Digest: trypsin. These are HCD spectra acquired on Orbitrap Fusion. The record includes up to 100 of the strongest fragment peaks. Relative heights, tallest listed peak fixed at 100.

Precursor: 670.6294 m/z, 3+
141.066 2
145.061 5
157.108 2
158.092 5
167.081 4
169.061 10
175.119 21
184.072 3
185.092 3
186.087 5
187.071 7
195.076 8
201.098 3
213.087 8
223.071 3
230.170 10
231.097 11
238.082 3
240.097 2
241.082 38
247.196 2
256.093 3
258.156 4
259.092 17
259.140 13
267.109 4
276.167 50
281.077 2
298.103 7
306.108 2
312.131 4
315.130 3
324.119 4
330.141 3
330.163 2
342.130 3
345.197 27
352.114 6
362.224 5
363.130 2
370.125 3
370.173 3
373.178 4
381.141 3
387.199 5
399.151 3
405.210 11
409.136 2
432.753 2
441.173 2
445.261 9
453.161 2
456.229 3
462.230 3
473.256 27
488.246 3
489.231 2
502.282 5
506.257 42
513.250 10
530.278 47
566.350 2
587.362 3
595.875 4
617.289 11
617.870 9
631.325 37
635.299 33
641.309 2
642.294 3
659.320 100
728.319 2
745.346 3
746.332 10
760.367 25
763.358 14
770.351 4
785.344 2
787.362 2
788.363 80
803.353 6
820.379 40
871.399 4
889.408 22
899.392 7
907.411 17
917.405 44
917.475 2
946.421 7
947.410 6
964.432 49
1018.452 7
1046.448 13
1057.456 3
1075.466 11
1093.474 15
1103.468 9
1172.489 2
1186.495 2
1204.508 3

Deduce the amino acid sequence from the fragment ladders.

The uncharged mass of the precursor at m/z 670.6294 (3+) is 2008.866 Da.

Reading the y ions from the C-terminus, with water plus a proton (19.018) as the start:
y1 175.119: +156.101 = R
y2 276.167: +101.048 = T
y3 405.210: +129.043 = E
y4 506.257: +101.047 = T
y5 635.299: +129.042 = E
y6 763.358: +128.059 = Q
y7 820.379: +57.021 = G
y8 907.411: +87.032 = S
y9 964.432: +57.021 = G
y10 1093.474: +129.042 = E
From the end of the y ladder to the whole peptide (MH+): 916.40 = a gap of unknown composition

b ions in order from the N-terminus, measured from a proton (1.007):
b1 345.197: +344.190 = D with the terminal +229.16
b2 473.256: +128.059 = Q
b3 530.278: +57.022 = G
b4 659.320: +129.042 = E
b5 788.363: +129.043 = E
b6 917.405: +129.042 = E
b7 1046.448: +129.043 = E
b8 1103.468: +57.020 = G

The peptide assignment is [TMT6plex]-DQGEEEEGSGQETETR, for which the calculated mass is 2008.866 Da.

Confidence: 0.99
Interpreted peaks: 175.119 (y1), 276.167 (y2), 405.210 (y3), 506.257 (y4), 635.299 (y5), 763.358 (y6), 820.379 (y7), 907.411 (y8), 964.432 (y9), 1093.474 (y10), 345.197 (b1), 473.256 (b2), 530.278 (b3), 659.320 (b4), 788.363 (b5), 917.405 (b6), 1046.448 (b7), 1103.468 (b8), 157.108 (y1-H2O), 158.092 (y1-NH3), 258.156 (y2-H2O), 259.140 (y2-NH3), 387.199 (y3-H2O), 488.246 (y4-H2O), 489.231 (y4-NH3), 617.289 (y5-H2O), 745.346 (y6-H2O), 746.332 (y6-NH3), 373.178 (y6-H2O++), 803.353 (y7-NH3), 889.408 (y8-H2O), 946.421 (y9-H2O), 947.410 (y9-NH3), 1075.466 (y10-H2O), 1204.508 (y11-H2O), 456.229 (b2-NH3), 513.250 (b3-NH3), 641.309 (b4-H2O), 642.294 (b4-NH3), 770.351 (b5-H2O), 899.392 (b6-H2O), 1172.489 (b9-H2O), 445.261 (a2), 502.282 (a3), 631.325 (a4), 760.367 (a5), 1018.452 (a7), 145.061 (internal GS), 169.061 (internal GE-H2O), 186.087 (internal QG), 187.071 (internal GE), 213.087 (internal ET-H2O), 231.097 (internal ET), 241.082 (internal EE-H2O), 259.092 (internal EE), 315.130 (internal QGE), 330.141 (internal GSGQ), 230.170 (cleaved tag)